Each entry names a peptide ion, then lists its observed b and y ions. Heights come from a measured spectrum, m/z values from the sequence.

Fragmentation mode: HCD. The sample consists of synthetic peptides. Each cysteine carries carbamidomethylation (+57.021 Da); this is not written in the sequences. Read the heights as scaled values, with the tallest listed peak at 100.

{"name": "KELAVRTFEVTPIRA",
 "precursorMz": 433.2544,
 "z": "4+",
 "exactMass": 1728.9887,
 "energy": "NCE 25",
 "ions": [[228.650, 32, "y4²⁺"], [246.156, 1, "y2"], [258.145, 1, "b2"], [279.174, 7, "y5²⁺"], [358.870, 1, "b9³⁺"], [359.240, 5, "y3"], [425.575, 11, "b11³⁺"], [456.293, 100, "y4"], [473.279, 8, "b8²⁺"], [537.801, 68, "b9²⁺"], [557.341, 10, "y5"], [587.335, 85, "b10²⁺"], [637.859, 8, "b11²⁺"], [656.409, 1, "y6"], [1074.594, 2, "b9"]]}

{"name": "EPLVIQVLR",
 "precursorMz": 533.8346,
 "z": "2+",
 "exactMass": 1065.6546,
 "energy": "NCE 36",
 "ions": [[175.119, 17, "y1"], [227.103, 2, "b2"], [288.203, 7, "y2"], [314.711, 1, "y5²⁺"], [340.187, 1, "b3"], [387.271, 12, "y3"], [439.255, 1, "b4"], [469.313, 1, "y8²⁺"], [515.330, 44, "y4"], [628.414, 100, "y5"], [727.482, 31, "y6"], [840.567, 23, "y7"], [937.619, 1, "y8"]]}

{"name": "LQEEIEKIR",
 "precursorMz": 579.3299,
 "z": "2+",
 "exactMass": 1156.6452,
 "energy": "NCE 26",
 "ions": [[175.119, 8, "y1"], [242.150, 44, "b2"], [288.203, 5, "y2"], [371.193, 9, "b3"], [416.298, 8, "y3"], [458.759, 11, "y7²⁺"], [500.235, 7, "b4"], [522.788, 29, "y8²⁺"], [545.341, 13, "y4"], [613.319, 2, "b5"], [658.425, 15, "y5"], [742.362, 3, "b6"], [787.467, 24, "y6"], [870.457, 1, "b7"], [916.510, 100, "y7"], [983.541, 5, "b8"], [1044.568, 3, "y8"]]}

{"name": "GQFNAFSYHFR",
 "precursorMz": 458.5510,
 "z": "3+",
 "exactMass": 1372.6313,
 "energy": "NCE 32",
 "ions": [[175.119, 16, "y1"], [186.087, 64, "b2"], [230.127, 10, "y3²⁺"], [311.658, 7, "y4²⁺"], [322.187, 27, "y2"], [333.156, 33, "b3"], [355.174, 20, "y5²⁺"], [428.709, 26, "y6²⁺"], [447.199, 6, "b4"], [459.246, 44, "y3"], [464.227, 20, "y7²⁺"], [518.236, 1, "b5"], [521.249, 12, "y8²⁺"], [526.733, 6, "b9²⁺"], [594.783, 5, "y9²⁺"], [622.310, 35, "y4"], [709.342, 100, "y5"], [856.410, 59, "y6"], [927.447, 43, "y7"], [1041.490, 10, "y8"], [1052.458, 8, "b9"]]}

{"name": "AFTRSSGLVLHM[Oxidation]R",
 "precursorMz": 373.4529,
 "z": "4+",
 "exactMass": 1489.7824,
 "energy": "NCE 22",
 "ions": [[175.119, 2, "y1"], [219.113, 6, "b2"], [230.110, 4, "y3²⁺"], [238.634, 1, "b4²⁺"], [286.652, 7, "y4²⁺"], [322.154, 3, "y2"], [336.187, 4, "y5²⁺"], [391.217, 2, "y10³⁺"], [421.239, 3, "y7²⁺"], [424.900, 100, "y11³⁺"], [459.213, 15, "y3"], [464.755, 1, "y8²⁺"], [473.922, 57, "y12³⁺"], [476.262, 1, "b4"], [572.297, 13, "y4"], [671.366, 3, "y5"], [707.347, 1, "b7"]]}

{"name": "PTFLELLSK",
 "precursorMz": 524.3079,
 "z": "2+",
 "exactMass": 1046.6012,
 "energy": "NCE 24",
 "ions": [[147.113, 6, "y1"], [199.108, 46, "b2"], [234.145, 12, "y2"], [346.176, 9, "b3"], [347.229, 3, "y3"], [425.258, 2, "y7²⁺"], [459.260, 6, "b4"], [460.313, 6, "y4"], [588.303, 3, "b5"], [589.356, 14, "y5"], [701.387, 7, "b6"], [702.440, 26, "y6"], [814.471, 3, "b7"], [849.508, 100, "y7"], [950.556, 59, "y8"]]}

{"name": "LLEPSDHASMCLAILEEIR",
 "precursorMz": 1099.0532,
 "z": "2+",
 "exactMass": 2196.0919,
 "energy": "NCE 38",
 "ions": [[175.119, 42, "y1"], [227.175, 35, "b2"], [288.203, 48, "y2"], [356.218, 13, "b3"], [417.246, 14, "y3"], [546.288, 20, "y4"], [659.372, 36, "y5"], [771.892, 13, "y13²⁺"], [772.456, 23, "y6"], [792.389, 7, "b7"], [829.405, 5, "y14²⁺"], [843.493, 38, "y7"], [863.426, 6, "b8"], [921.448, 45, "y16²⁺"], [956.578, 20, "y8"], [1116.608, 45, "y9"], [1247.649, 39, "y10"], [1334.681, 100, "y11"], [1405.718, 77, "y12"], [1542.777, 16, "y13"]]}

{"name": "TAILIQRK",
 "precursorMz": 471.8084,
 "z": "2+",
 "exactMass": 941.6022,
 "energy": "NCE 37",
 "ions": [[147.113, 1, "y1"], [173.092, 53, "b2"], [272.682, 4, "y4²⁺"], [286.176, 20, "b3"], [303.214, 5, "y2"], [329.224, 11, "y5²⁺"], [385.766, 8, "y6²⁺"], [399.260, 3, "b4"], [421.285, 2, "y7²⁺"], [431.272, 28, "y3"], [544.357, 72, "y4"], [640.403, 9, "b6"], [657.441, 100, "y5"], [770.525, 44, "y6"], [841.562, 6, "y7"]]}

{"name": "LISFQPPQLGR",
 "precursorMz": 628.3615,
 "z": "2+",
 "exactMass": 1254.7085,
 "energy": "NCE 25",
 "ions": [[175.119, 1, "y1"], [227.175, 16, "b2"], [232.140, 3, "y2"], [285.672, 1, "y5²⁺"], [314.207, 9, "b3"], [334.198, 6, "y6²⁺"], [345.224, 1, "y3"], [398.227, 3, "y7²⁺"], [461.276, 2, "b4"], [471.761, 1, "y8²⁺"], [473.283, 1, "y4"], [515.277, 4, "y9²⁺"], [570.336, 6, "y5"], [571.819, 1, "y10²⁺"], [589.334, 12, "b5"], [667.389, 100, "y6"], [686.387, 1, "b6"], [795.447, 16, "y7"], [942.516, 8, "y8"], [1024.583, 1, "b9"], [1029.548, 37, "y9"], [1142.632, 1, "y10"]]}